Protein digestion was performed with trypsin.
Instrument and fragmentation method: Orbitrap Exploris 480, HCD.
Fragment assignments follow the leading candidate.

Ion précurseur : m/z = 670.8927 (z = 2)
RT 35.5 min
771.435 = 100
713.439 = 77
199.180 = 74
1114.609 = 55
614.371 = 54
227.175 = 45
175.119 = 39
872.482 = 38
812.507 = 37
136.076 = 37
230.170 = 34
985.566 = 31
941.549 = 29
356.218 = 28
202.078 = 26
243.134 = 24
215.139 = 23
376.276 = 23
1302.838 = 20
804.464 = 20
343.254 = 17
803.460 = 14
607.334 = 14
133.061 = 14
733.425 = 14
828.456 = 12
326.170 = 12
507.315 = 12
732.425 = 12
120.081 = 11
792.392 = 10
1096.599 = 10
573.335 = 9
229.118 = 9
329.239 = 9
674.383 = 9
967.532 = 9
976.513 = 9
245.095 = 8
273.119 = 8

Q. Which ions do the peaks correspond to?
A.
175.119,y1
573.335,y5
674.383,y6
771.435,y7
872.482,y8
985.566,y9
1114.609,y10
227.175,b2
356.218,b3
273.119,y2-NH3
1096.599,y10-H2O
199.180,a2
215.139,int(LT)
229.118,int(ID)
243.134,int(IE)

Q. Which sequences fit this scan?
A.
1. IIELTPTGIIDR 99%